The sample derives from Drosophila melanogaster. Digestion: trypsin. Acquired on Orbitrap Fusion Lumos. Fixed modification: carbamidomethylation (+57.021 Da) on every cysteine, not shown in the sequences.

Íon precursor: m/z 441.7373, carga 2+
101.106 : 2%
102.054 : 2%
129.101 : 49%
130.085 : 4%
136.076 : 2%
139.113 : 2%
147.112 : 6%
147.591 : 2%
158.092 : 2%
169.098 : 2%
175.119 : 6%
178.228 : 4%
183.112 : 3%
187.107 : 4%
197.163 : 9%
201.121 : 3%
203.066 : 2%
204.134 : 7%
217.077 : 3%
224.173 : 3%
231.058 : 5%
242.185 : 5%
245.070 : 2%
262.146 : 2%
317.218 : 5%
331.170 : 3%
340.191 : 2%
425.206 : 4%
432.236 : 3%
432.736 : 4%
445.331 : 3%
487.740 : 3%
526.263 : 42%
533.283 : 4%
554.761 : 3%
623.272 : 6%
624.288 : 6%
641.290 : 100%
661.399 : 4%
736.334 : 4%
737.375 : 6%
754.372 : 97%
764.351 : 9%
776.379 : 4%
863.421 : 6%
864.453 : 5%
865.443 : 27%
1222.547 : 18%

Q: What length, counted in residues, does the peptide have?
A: Residues: 7.

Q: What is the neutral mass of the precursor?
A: 881.460 Da. Working: subtract the proton mass 1.00728 from the m/z, then multiply by 2.

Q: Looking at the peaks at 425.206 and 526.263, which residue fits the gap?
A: The two peaks differ by 101.057; this matches threonine (T), residue mass 101.048.

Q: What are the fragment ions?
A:
175.119: y1
262.146: y2
425.206: y3
526.263: y4
641.290: y5
754.372: y6
242.185: b2
158.092: y1-NH3
623.272: y5-H2O
224.173: b2-H2O
340.191: b3-NH3
101.106: a1
432.736: precursor-H2O^2
136.076: immonium Y

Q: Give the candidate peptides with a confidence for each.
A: KLDTYSR (confidence 99%)

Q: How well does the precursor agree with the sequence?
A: The calculated m/z is 441.7376, so the error is -0.7 ppm.

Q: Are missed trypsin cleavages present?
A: Uncut after K1; total 1.

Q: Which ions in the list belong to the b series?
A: b2.

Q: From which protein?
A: Transforming acidic coiled-coil protein, isoform K (tacc, A0A0B4JD97), residues 1262 to 1268 (shared; other genes: 1).